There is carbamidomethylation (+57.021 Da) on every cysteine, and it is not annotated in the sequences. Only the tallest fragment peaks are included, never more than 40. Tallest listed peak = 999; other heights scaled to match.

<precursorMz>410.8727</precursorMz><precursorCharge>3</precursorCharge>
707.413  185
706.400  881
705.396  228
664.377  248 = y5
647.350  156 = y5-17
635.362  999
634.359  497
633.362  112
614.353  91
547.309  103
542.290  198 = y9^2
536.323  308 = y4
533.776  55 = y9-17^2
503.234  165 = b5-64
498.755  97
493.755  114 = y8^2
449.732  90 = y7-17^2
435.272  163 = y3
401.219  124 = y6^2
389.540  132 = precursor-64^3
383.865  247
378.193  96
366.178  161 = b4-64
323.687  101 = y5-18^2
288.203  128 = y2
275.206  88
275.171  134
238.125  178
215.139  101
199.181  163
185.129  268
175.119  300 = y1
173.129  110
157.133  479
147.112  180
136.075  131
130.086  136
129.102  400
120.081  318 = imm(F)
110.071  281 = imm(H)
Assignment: M[+15.9949]PANHQTFLR (almost certain)
Formula: C53H83N17O15S
Theoretical neutral mass: 1229.5975 Da
Share of listed intensity explained: 34%
Cleavages seen: 8 of 9
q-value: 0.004
Observed mass: 1229.596 Da
Specificity: one end was not made by the enzyme

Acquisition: Recorded for this sample: run type: standard; material: synthetic tryptic peptide pool. Spectra from Orbitrap Fusion ETD, fragmentation method HCD. These are synthetic peptides, not a digest.